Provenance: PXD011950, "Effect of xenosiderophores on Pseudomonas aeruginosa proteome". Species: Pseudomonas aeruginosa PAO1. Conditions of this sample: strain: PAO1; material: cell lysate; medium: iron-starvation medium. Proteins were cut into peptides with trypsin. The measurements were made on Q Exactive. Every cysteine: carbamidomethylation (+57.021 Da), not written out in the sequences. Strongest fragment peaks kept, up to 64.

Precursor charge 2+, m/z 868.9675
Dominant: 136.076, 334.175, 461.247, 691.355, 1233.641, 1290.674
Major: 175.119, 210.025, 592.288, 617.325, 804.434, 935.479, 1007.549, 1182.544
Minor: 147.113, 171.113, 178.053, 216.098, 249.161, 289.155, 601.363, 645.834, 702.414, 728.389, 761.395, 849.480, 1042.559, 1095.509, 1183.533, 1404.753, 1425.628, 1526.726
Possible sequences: {"VAYLGPEGTFTQAAALK": "almost certain"}
Modifications: none | Formula: C80H125N19O24 | Mass error: +3.4 ppm | Matched intensity: 50% | Backbone bonds with an ion: 9 of 16 | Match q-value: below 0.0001 | Measured neutral mass: 1735.920 Da
Matched peaks: 1290.674 [y13], 136.076 [Imm-Y], 1233.641 [y12], 334.175 [b3], 1007.549 [y10], 617.325 [y12++], 645.834 [y13++], 171.113 [b2], 849.480 [y8], 147.113 [y1], 601.363 [y6], 702.414 [y7]